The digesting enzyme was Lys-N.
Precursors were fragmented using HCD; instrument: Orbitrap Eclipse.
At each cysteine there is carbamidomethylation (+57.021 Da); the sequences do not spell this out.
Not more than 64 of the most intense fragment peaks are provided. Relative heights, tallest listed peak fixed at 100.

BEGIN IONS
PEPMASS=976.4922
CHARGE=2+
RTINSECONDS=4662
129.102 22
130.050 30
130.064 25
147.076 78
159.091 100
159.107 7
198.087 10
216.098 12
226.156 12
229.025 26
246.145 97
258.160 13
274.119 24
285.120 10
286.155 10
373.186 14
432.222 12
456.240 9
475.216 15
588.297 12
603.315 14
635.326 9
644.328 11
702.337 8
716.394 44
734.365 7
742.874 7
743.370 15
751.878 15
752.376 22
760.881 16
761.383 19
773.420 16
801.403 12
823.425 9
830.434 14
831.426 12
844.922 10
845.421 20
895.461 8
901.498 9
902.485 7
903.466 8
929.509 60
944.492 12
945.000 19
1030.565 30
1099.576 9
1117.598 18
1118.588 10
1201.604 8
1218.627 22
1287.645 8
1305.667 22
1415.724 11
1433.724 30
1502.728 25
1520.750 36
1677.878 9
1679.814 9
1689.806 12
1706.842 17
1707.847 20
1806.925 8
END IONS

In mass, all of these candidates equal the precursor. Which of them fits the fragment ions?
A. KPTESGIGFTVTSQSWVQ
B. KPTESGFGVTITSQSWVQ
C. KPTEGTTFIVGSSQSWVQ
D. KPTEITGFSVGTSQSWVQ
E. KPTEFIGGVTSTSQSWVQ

Answer: E, KPTEFIGGVTSTSQSWVQ.

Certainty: 0.99
Ion assignments:
  159.091 imm W
  246.145 y2
  147.076 y1
  929.509 b9
  716.394 b6
  1520.750 b15
  1433.724 b14
  130.050 y1-NH3
  1030.565 b10
  1502.728 b15-H2O
  274.119 internal SW
  1218.627 b12
  1305.667 b13
  752.376 b15-NH3++
  845.421 b16-NH3++
  1707.847 b16 13C
  761.383 b15++ 13C
  1117.598 b11
  1706.842 b16
  760.881 b15++
  773.420 b7
  751.878 b15-H2O++
  475.216 internal PTEF
  603.315 b5
  373.186 internal SWV
  830.434 b8
  258.160 internal WV-CO
  432.222 y3
  216.098 internal SQ
  226.156 b2
  1689.806 b16-NH3
  644.328 b13-H2O++
  1415.724 b14-H2O
  286.155 internal WV
  844.922 b16-H2O++
  198.087 internal SQ-H2O
  1099.576 b11-H2O
  456.240 b4
  1201.604 b12-NH3
  1287.645 b13-H2O
  903.466 b17++